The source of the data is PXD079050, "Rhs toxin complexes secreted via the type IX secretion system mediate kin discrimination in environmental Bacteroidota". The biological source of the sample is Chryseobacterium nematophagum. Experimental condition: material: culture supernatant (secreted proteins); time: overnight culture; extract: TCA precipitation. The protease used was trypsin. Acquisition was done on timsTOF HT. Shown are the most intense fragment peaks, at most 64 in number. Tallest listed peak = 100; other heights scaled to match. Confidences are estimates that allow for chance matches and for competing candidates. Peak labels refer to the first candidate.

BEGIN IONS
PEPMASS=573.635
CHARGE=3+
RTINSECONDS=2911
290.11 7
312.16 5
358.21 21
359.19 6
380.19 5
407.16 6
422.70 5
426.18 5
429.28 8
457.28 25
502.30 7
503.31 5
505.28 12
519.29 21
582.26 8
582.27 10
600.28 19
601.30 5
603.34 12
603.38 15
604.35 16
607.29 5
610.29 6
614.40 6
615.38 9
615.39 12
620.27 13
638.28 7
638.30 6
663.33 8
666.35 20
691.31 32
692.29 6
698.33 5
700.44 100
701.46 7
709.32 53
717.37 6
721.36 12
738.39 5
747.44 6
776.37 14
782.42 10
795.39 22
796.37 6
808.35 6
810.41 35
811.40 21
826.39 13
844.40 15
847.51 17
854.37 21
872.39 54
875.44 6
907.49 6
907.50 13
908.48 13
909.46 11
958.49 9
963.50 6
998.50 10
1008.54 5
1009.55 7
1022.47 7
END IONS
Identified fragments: 603.38 y5+; 700.44 y6+ +P; 847.51 y7+ +F; 638.28 b6+; 709.32 b7+ +A; 872.39 b8+ +Y; 407.16 b4-H2O+; 620.27 b6-H2O+; 691.31 b7-H2O+; 692.29 b7-NH3+; 854.37 b8-H2O+; 610.29 a6+; 358.21 FPL internal; 457.28 PLFV internal
Call: ETGHVNAYFPLFVPK
Assignment confidence: 90%
Close rivals: none
Mods: none; Formula: C83H119N19O21; Monoisotopic mass: 1717.8828 Da; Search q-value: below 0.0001; Measured neutral mass: 1717.883 Da; Stretches of unproven order: E1-N6, L11-K15